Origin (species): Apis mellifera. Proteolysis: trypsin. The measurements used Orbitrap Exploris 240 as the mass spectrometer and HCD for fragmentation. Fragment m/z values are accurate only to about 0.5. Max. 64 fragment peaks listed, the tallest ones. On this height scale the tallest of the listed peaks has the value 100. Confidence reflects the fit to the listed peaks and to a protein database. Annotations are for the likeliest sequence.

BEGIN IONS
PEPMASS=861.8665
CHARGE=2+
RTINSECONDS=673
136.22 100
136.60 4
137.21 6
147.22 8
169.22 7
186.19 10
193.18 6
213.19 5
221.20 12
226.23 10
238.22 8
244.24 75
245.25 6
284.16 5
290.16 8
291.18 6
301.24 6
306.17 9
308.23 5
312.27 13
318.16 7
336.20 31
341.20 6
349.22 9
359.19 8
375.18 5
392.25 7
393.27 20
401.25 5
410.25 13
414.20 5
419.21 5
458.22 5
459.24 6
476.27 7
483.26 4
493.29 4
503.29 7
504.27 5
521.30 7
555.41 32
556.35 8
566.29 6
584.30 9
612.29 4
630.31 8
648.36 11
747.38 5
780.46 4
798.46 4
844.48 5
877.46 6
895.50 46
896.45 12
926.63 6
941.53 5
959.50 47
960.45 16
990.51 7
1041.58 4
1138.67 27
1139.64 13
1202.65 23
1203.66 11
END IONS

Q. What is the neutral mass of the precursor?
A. Multiplying (m/z − 1.00728) by 2 gives a neutral mass of 1721.718 Da.

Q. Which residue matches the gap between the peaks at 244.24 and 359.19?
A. The spacing of 114.95 matches aspartate (D), whose residue mass is 115.03.

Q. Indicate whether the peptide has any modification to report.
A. Yes, record oxidation on M12.

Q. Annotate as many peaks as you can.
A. 147.22 (y1+); 244.24 (y2+); 359.19 (y3+); 555.41 (y5+); 990.51 (y10+); 1202.65 (y12+); 336.20 (b3+); 393.27 (b4+); 521.30 (b5+); 226.23 (y2-H2O+); 341.20 (y3-H2O+); 318.16 (b3-H2O+); 375.18 (b4-H2O+); 503.29 (b5-H2O+); 308.23 (a3+); 493.29 (a5+); 136.22 (Y immonium); 556.35 (y5+ isotope); 1203.66 (y12+ isotope)

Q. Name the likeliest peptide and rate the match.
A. {"DGYGQPDGGSSM(+15.99)PVDPK": "99%"}

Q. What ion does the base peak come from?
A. The ion at m/z 136.22 is Y immonium, corresponding to the immonium ion of tyrosine.

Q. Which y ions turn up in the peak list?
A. y1, y2, y3, y5, y10 and y12.

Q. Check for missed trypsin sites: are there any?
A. No, none.